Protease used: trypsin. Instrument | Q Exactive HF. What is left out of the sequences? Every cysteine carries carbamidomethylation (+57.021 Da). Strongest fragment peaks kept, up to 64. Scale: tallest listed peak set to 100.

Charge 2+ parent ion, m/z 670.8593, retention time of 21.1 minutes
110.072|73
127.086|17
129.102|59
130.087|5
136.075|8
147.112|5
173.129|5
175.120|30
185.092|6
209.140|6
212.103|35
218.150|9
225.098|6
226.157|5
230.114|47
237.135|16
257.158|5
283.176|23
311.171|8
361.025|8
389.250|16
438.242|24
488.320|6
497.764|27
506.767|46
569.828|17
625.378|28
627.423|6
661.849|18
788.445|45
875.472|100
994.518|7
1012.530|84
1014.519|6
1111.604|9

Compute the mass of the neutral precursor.
Neutral mass: 1339.704 Da; formula: (m/z − 1.00728) × 2.

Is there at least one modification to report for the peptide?
None.

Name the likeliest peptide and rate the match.
GATVHSYHVITR, high

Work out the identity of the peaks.
imm. H: 110.072
imm. Y: 136.075
y1: 175.120
int VH-CO: 209.140
b3-H2O: 212.103
int HS: 225.098
b3: 230.114
int VH: 237.135
b4-H2O: 311.171
y3: 389.250
y7++: 438.242
y4: 488.320
y8-H2O++: 497.764
y8++: 506.767
y5: 625.378
precursor-H2O++: 661.849
y6: 788.445
y7: 875.472
y8-H2O: 994.518
y8: 1012.530
y9: 1111.604

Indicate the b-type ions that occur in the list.
b3.

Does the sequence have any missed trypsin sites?
Zero.

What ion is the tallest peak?
The peak at m/z 875.472 belongs to y7, i.e. the last 7 residues (SYHVITR), charge 1+.

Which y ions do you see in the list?
y1, y3, y4, y5, y6, y7, y8 and y9.